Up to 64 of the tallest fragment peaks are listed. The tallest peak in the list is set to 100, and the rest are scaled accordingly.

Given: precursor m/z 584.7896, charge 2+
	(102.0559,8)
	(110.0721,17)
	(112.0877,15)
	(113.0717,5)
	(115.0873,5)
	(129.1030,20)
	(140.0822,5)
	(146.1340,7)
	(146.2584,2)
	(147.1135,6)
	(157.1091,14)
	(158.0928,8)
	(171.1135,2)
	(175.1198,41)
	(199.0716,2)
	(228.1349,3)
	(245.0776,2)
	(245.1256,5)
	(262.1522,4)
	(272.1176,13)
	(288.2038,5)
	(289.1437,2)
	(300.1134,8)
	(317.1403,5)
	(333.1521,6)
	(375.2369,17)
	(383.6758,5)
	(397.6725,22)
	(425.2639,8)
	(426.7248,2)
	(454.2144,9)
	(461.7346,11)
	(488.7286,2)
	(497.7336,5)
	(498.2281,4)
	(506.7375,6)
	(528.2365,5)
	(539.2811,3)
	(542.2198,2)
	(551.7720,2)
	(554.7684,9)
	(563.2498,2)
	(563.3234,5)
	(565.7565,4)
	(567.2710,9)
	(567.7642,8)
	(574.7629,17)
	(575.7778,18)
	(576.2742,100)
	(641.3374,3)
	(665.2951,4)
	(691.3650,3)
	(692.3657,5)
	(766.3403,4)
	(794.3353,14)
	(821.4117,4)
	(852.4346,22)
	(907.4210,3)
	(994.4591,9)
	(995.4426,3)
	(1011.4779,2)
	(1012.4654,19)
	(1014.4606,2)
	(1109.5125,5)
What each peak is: 175.1198 -> y1 | 262.1522 -> y2 | 375.2369 -> y3 | 641.3374 -> y5 | 852.4346 -> y7 | 426.7248 -> y7++ | 1012.4654 -> y8 | 506.7375 -> y8++ | 317.1403 -> b2 | 528.2365 -> b4 | 665.2951 -> b5 | 333.1521 -> b5++ | 794.3353 -> b6 | 397.6725 -> b6++ | 907.4210 -> b7 | 454.2144 -> b7++ | 994.4591 -> b8 | 497.7336 -> b8++ | 157.1091 -> y1-H2O | 158.0928 -> y1-NH3 | 245.1256 -> y2-NH3 | 995.4426 -> y8-NH3 | 498.2281 -> y8-NH3++ | 300.1134 -> b2-NH3 | 488.7286 -> b8-H2O++ | 289.1437 -> a2 | 766.3403 -> a6 | 575.7778 -> parent-H2O++ | 576.2742 -> parent-NH3++ | 102.0559 -> imm(E) | 110.0721 -> imm(H) | 112.0877 -> imm(R-NH3)
Possible sequences:
* RC(cam)PNHELSR, probability 99%
Molecular formula: C46H77N19O15S
Theoretical neutral mass: 1167.5567 Da
Precursor error: +6.8 ppm
Matched intensity: 69%
Cleavages seen: 7 of 8
Taxon: Homo sapiens
Precursor neutral mass: 1167.565 Da

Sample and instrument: Organism of origin: Homo sapiens. Conditions of this sample: material: cell line; clinical group: cervical cancer; strain: ME180C13. Enzymatic digestion was performed using trypsin. The fragmentation method was HCD.